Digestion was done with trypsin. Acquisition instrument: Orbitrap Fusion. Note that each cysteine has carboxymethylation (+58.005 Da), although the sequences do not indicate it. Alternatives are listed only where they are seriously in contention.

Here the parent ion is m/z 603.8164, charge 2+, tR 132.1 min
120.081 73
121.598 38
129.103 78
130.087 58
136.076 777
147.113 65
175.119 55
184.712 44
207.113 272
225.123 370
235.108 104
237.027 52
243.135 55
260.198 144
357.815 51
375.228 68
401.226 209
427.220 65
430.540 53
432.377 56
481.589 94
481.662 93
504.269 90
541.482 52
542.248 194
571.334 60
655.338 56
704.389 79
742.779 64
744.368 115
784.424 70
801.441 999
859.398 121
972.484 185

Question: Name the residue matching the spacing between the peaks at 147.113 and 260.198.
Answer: The step is 113.085; leucine or isoleucine (L/I) has residue mass 113.084 and matches it.

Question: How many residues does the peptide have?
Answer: Its length is 10 residues.

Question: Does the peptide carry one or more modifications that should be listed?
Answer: Yes, it is modified: acetylation on the N-terminus.

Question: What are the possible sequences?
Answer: (+42.01)-SLYPSLEDLK (prob. 0.99)

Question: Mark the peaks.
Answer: 147.11 (y1); 260.20 (y2); 375.23 (y3); 504.27 (y4); 704.39 (y6); 801.44 (y7); 401.23 (y7(2+)); 243.14 (b2); 129.10 (y1-H2O); 130.09 (y1-NH3); 784.42 (y7-NH3); 225.12 (b2-H2O); 427.22 (internal-PSLE); 542.25 (internal-PSLED); 655.34 (internal-PSLEDL); 136.08 (Imm-Y)

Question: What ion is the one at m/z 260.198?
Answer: The ion at m/z 260.198 is y2, corresponding to the last 2 residues (LK), charge 1+.